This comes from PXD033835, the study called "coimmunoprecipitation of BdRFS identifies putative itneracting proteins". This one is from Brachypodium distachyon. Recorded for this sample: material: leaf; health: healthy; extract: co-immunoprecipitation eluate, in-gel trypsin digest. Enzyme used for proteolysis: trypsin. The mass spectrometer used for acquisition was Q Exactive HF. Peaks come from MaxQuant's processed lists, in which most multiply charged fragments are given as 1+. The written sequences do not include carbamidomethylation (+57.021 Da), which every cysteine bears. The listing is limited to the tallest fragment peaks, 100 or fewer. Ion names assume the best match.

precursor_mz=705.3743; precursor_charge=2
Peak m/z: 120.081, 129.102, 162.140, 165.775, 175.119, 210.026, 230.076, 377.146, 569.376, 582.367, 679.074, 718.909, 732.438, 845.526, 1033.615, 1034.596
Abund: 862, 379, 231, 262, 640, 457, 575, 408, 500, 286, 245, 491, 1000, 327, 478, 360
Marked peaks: 175.12 -> y1 | 569.38 -> y5 | 732.44 -> y6 | 845.53 -> y7 | 230.08 -> b2 | 377.15 -> b3 | 120.08 -> imm F
ID: NDFSTLYAPLIR
Estimated probability: 99%
Mods: none
Theoretical neutral mass: 1408.7351 Da
Precursor error: -0.7 ppm
Matched intensity: 57%
Bond coverage: 6 of 11
Termini: one end was not made by the enzyme
Order not shown by the fragments: N1-D2, S4-T5, A8-I11